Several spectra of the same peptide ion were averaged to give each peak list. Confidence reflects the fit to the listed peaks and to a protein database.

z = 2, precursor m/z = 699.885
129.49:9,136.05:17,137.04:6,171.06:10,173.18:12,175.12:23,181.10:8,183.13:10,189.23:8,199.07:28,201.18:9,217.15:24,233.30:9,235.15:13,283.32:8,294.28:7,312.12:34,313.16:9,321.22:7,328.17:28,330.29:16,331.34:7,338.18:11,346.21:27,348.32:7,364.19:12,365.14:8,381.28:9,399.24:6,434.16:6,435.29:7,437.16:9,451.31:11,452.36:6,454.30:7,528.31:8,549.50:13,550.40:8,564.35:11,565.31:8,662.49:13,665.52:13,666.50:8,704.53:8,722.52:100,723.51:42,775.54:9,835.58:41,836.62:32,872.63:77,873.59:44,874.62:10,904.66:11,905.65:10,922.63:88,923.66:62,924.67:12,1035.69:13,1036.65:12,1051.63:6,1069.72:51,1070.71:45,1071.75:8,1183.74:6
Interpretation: ESLFSLGTLLYR
Estimated probability: 0.99
Modified residues: none; Chemical formula: C65H103N15O19; Backbone bonds with an ion: 9 of 11; Order not shown by the fragments: E1-S2, T8-L9
Peak assignments:
y1 175.12
y2 338.18
y3 451.31
y5 665.52
y6 722.52
y7 835.58
y8 922.63
y9 1069.72
b2 217.15
b3 330.29
y2-NH3 321.22
y6-H2O 704.53
y8-H2O 904.66
y9-H2O 1051.63
b2-H2O 199.07
a2 189.23
b5 or y4 564.35
imm(Y) 136.05
y6 13C 723.51
y8 13C 923.66

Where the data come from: Organism: Zea mays. The fragments were produced by HCD. Fragments were measured at unit resolution, so match them within 0.5 m/z.